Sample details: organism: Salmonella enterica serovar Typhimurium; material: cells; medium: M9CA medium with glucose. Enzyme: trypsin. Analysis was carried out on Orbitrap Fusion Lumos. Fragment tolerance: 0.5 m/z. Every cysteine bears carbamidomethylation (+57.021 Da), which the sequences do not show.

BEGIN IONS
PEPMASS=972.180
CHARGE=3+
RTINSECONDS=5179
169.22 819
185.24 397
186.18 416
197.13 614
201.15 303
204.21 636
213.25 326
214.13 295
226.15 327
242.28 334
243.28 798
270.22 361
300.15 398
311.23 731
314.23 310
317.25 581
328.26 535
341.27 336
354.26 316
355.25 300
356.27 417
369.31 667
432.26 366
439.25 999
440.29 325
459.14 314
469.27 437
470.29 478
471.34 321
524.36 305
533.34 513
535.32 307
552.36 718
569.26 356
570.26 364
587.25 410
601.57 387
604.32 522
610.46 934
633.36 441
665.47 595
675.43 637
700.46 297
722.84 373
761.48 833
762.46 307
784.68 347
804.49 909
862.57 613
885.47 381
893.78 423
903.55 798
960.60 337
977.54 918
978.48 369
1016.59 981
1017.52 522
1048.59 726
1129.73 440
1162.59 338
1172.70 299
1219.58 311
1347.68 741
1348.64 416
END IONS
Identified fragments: 204.21 -> y2 | 317.25 -> y3 | 432.26 -> y4 | 533.34 -> y5 | 604.32 -> y6 | 675.43 -> y7 | 804.49 -> y8 | 903.55 -> y9 | 1016.59 -> y10 | 1129.73 -> y11 | 784.68 -> y15++ | 270.22 -> b2 | 369.31 -> b3 | 185.24 -> b3++ | 470.29 -> b4 | 633.36 -> b5 | 761.48 -> b6 | 862.57 -> b7 | 977.54 -> b8 | 1048.59 -> b9 | 1162.59 -> b10 | 1219.58 -> b11 | 610.46 -> b11++ | 1347.68 -> b12 | 722.84 -> b13++ | 893.78 -> b16++ | 186.18 -> y2-H2O | 242.28 -> a2 | 341.27 -> a3 | 762.46 -> b6 M+1 | 978.48 -> b8 M+1 | 1017.52 -> y10 M+1 | 1348.64 -> b12 M+1
Proposed sequence: RLVTYQTDANGQPVNQILVEAATDIGK
Estimated confidence: firm, 99%
Mods: none
Formula: C126H208N36O43
Calculated monoisotopic mass: 2913.5196 Da
Explained intensity: 57%
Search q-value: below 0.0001
Observed mass: 2913.518 Da